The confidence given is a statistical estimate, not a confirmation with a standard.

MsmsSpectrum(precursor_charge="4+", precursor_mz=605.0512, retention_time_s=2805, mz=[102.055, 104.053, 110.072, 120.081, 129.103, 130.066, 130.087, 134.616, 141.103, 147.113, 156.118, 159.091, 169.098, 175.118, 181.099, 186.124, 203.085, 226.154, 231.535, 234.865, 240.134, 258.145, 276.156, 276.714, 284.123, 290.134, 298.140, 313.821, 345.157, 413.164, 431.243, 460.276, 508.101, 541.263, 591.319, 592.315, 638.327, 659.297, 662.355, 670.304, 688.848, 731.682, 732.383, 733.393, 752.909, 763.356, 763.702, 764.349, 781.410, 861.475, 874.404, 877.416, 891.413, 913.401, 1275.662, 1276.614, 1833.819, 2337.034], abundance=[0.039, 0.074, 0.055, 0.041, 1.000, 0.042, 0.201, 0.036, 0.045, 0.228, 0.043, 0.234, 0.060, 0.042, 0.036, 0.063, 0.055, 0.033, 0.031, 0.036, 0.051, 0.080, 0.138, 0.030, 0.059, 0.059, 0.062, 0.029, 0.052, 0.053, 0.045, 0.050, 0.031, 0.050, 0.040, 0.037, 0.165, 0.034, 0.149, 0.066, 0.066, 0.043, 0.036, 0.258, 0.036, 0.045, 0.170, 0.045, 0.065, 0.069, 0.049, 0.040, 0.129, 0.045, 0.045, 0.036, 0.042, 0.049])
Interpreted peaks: 147.113 -> y1+, 276.156 -> y2+, 460.276 -> y4+, 591.319 -> y5+, 662.355 -> y6+, 733.393 -> y7+, 431.243 -> y8++, 638.327 -> y12++, 688.848 -> y13++, 781.410 -> y15++, 763.702 -> y21+++, 226.154 -> b2+, 541.263 -> b5+, 670.304 -> b6+, 913.401 -> b8+, 129.103 -> y1-H2O+, 130.087 -> y1-NH3+, 258.145 -> y2-H2O+, 130.066 -> y2-NH3++, 141.103 -> internal-PA-CO, 169.098 -> internal-PA, 186.124 -> internal-GK, 203.085 -> internal-AM, 284.123 -> internal-PDA, 298.140 -> internal-PAE, 345.157 -> internal-AAMA, 413.164 -> internal-PAED, 102.055 -> imm E, 104.053 -> imm M, 159.091 -> imm W
Candidate: KPAEDEWGKTPDAMKAAMALEK
Posterior probability: 0.99
Chemical formula: C105H169N27O34S2 | Calculated mass: 2416.1767 Da | Precursor error: -0.4 ppm | Bond coverage: 15 of 21 | Organism: Homo sapiens | Neutral mass: 2416.176 Da | Order not fixed by the main ion series: A3-D5, P11-M14, A19-L20

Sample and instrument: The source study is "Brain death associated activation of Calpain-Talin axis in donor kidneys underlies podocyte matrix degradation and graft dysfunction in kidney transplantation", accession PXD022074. Species: Homo sapiens. The sample: run type: fraction series; material: kidney cortex biopsy, pooled; fraction: gel slice 04. Enzyme used for proteolysis: trypsin. Data were collected on Q Exactive HF.